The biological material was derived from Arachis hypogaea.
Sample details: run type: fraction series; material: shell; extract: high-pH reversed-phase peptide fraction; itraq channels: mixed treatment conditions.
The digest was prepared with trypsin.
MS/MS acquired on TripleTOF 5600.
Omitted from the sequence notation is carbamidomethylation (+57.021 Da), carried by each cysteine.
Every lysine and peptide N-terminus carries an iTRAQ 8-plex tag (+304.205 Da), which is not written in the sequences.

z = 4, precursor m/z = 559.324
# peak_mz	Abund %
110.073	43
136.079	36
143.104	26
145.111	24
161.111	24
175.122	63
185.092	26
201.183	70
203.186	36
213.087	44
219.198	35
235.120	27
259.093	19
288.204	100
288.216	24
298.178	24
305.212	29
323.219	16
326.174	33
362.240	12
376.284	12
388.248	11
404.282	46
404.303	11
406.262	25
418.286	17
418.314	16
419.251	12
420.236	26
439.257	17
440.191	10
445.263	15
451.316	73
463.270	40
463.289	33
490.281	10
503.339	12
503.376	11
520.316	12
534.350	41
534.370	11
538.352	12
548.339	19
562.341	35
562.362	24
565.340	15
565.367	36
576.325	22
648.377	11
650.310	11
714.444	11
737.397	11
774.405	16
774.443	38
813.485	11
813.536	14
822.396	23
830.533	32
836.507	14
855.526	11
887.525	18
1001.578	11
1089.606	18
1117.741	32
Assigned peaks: cleaved tag (305.212) | internal-PDI (326.174) | b1 (406.262) | internal-PDII (439.257) | b2-H2O (445.263) | y1 (451.316) | b2 (463.289) | a3 (534.350) | y2-NH3 (548.339) | b3 (562.341) | y2 (565.367) | b5 (774.443) | y5 (836.507) | b6 (887.525)
Top candidate: TGVPDIIVNNAGTINK
How sure: firm
Mods: only the fixed ones; Calculated mass: 2233.2892 Da; Bond coverage: 8 of 15; Residues whose order the peaks leave open: P4-D5, I7-A11, G12-I14